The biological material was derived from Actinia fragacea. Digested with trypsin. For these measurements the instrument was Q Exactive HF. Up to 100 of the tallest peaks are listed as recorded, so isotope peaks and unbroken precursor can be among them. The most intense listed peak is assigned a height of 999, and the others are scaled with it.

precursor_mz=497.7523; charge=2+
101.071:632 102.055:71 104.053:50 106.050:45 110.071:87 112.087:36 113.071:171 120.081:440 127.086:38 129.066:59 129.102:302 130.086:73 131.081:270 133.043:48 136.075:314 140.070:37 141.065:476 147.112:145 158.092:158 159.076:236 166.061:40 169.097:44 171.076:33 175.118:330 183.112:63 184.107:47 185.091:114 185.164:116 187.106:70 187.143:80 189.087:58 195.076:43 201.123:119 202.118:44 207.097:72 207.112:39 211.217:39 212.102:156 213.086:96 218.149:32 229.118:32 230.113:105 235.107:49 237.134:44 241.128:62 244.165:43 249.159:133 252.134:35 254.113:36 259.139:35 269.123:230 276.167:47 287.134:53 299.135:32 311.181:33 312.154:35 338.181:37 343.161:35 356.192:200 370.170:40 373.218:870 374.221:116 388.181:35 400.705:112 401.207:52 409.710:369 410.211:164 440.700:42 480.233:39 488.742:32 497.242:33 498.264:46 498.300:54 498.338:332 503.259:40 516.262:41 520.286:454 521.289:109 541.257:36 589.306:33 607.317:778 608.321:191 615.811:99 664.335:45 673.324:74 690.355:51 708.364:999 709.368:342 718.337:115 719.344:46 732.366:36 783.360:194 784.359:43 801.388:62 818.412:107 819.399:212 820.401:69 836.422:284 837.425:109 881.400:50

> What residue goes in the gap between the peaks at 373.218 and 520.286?
The gap comes to 147.068. The residue that fits is phenylalanine (F), residue mass 147.068.

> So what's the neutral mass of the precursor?
The value is 993.490 Da, the product of (m/z − 1.00728) and 2.

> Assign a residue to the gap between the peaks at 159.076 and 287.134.
They sit 128.058 apart, and that matches glutamine (Q) (residue mass 128.059).

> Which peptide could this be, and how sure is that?
GTQTSFPTR
Confidence in the match: almost certain, 99%

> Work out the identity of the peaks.
175.12 -> y1 +R; 276.17 -> y2 +T; 373.22 -> y3 +P; 520.29 -> y4 +F; 607.32 -> y5 +S; 708.36 -> y6 +T; 836.42 -> y7 +Q; 159.08 -> b2 +GT; 287.13 -> b3 +Q; 388.18 -> b4 +T; 158.09 -> y1-NH3; 356.19 -> y3-NH3; 503.26 -> y4-NH3; 252.13 -> y4-NH3²⁺; 589.31 -> y5-H2O; 690.36 -> y6-H2O; 818.41 -> y7-H2O; 819.40 -> y7-NH3; 409.71 -> y7-H2O²⁺; 141.07 -> b2-H2O; 269.12 -> b3-H2O; 370.17 -> b4-H2O; 131.08 -> a2; 259.14 -> a3; 488.74 -> p-H2O²⁺; 171.08 -> internal TS-H2O; 189.09 -> internal TS; 202.12 -> internal TQ-CO; 207.11 -> internal SF-CO; 212.10 -> internal TQ-H2O; 230.11 -> internal TQ; 235.11 -> internal SF; 101.07 -> imm. Q; 112.09 -> imm. R-NH3; 120.08 -> imm. F; 374.22 -> y3 isotope; 410.21 -> y7-H2O²⁺ isotope; 521.29 -> y4 isotope; 608.32 -> y5 isotope; 709.37 -> y6 isotope; 820.40 -> y7-NH3 isotope; 837.43 -> y7 isotope

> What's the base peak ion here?
m/z 708.364 represents y6, namely the last 6 residues (TSFPTR), charge 1+.

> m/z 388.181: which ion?
The signal at m/z 388.181 is annotated b4: the first 4 residues (GTQT), charge 1+.